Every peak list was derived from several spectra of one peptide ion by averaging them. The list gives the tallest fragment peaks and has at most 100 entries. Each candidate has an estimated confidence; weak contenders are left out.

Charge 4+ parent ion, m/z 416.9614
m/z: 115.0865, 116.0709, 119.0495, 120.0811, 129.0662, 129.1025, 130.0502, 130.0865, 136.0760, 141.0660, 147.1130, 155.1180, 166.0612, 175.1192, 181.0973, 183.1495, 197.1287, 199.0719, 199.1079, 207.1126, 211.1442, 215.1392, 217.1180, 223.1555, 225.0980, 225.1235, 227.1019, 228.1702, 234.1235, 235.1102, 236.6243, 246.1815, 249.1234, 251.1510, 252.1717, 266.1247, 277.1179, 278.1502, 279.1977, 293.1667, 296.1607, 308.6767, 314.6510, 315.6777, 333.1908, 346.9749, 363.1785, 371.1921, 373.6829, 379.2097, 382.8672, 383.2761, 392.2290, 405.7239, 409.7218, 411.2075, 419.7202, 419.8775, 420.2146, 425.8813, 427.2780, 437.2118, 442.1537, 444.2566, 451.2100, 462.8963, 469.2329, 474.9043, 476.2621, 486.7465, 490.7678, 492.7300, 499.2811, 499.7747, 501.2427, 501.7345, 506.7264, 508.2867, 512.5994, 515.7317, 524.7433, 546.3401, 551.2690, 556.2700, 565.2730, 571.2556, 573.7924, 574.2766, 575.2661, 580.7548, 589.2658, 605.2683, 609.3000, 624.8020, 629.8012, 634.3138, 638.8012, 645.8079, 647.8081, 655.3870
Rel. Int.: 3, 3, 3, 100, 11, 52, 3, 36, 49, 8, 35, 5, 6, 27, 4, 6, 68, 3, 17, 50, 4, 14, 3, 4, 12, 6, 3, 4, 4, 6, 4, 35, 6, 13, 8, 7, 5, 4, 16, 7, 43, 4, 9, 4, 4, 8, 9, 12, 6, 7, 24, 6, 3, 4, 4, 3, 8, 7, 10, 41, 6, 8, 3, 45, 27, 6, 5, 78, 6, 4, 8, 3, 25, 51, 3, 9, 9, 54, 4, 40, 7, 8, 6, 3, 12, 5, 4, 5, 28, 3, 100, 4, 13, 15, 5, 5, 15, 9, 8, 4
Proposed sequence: ELFEGRDRETGEVK - firm, 99%
Mods: none; Calculated mass: 1663.8166 Da; Intensity explained: 30%; Protein match: Catalase-peroxidase (katG, P13029); Protein positions: 661-674; Stretches of unproven order: G5-D7, R8-G11
Marked peaks:
m/z 147.1130: y_1
m/z 246.1815: y_2
m/z 409.7218: y_7++
m/z 573.7924: y_10++
m/z 382.8672: y_10+++
m/z 425.8813: y_11+++
m/z 474.9043: y_12+++
m/z 512.5994: y_13+++
m/z 645.8079: b_11++
m/z 129.1025: y_1-H2O
m/z 130.0865: y_1-NH3
m/z 228.1702: y_2-H2O
m/z 629.8012: y_11-NH3++
m/z 225.1235: b_2-H2O
m/z 215.1392: a_2
m/z 120.0811: Imm-F

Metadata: Sample species: Escherichia coli. The method of fragmentation was HCD.